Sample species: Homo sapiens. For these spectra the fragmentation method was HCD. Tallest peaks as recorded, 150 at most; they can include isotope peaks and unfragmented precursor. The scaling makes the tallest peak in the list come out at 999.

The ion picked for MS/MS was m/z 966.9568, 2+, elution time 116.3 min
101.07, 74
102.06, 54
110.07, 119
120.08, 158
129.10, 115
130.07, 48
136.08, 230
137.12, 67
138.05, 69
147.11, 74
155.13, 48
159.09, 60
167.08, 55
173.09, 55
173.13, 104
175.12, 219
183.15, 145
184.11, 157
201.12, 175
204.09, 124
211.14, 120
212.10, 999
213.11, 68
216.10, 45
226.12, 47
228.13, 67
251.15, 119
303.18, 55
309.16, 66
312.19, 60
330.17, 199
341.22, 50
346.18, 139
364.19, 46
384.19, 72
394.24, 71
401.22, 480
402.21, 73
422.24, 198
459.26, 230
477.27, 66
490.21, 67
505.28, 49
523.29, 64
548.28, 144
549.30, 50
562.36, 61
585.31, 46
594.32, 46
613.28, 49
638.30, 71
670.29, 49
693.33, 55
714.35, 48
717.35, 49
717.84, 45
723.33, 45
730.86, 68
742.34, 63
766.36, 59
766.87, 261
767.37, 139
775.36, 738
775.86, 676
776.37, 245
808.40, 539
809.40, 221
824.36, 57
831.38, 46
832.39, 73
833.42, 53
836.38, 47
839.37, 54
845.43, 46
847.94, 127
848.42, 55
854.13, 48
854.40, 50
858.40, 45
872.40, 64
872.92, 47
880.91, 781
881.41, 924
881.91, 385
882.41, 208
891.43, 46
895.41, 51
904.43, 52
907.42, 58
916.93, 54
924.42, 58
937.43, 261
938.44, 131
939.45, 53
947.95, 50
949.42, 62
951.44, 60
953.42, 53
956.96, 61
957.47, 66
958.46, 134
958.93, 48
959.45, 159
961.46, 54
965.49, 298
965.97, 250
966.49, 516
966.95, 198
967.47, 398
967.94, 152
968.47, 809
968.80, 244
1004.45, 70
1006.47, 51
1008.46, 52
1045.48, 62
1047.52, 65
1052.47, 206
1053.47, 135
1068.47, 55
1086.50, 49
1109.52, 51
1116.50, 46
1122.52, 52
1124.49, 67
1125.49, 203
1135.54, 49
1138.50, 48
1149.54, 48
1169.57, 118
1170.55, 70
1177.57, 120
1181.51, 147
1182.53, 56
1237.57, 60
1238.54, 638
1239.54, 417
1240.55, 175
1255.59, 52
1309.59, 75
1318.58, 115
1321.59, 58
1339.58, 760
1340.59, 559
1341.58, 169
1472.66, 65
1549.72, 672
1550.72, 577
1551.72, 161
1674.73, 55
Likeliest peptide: TAPNPITGEDEPYFPER (99%)
Molecular formula: C86H125N21O30; Calculated monoisotopic mass: 1931.8901 Da; Mass error: +4.6 ppm; Explained intensity: 59%; Taxon: Homo sapiens; Observed mass: 1931.899 Da
Fragment annotation: 175.12 y1 | 401.22 y3 | 548.28 y4 | 808.40 y6 | 937.43 y7 | 1052.47 y8 | 1181.51 y9 | 1238.54 y10 | 1339.58 y11 | 670.29 y11²⁺ | 1549.72 y13 | 775.36 y13²⁺ | 832.39 y14²⁺ | 880.91 y15²⁺ | 173.09 b2 | 384.19 b4 | 594.32 b6 | 1125.49 b11 | 693.33 y5-H2O | 766.36 y13-H2O²⁺ | 872.40 y15-NH3²⁺ | 907.42 y16-H2O²⁺ | 966.95 precursor²⁺ | 183.15 internal-PI-CO | 184.11 internal-PN-CO | 211.14 internal-PI | 212.10 internal-PN | 309.16 internal-PNP | 312.19 internal-PIT | 422.24 internal-PNPI | 613.28 internal-PITGED | 102.06 E immonium | 120.08 F immonium | 136.08 Y immonium | 213.11 internal-PN+i | 775.86 y13²⁺+i | 776.37 y13²⁺+2i | 809.40 y6+i | 881.41 y15²⁺+i | 881.91 y15²⁺+2i | 882.41 y15²⁺+3i | 938.44 y7+i | 1053.47 y8+i | 1239.54 y10+i | 1240.55 y10+2i | 1340.59 y11+i | 1341.58 y11+2i | 1550.72 y13+i | 1551.72 y13+2i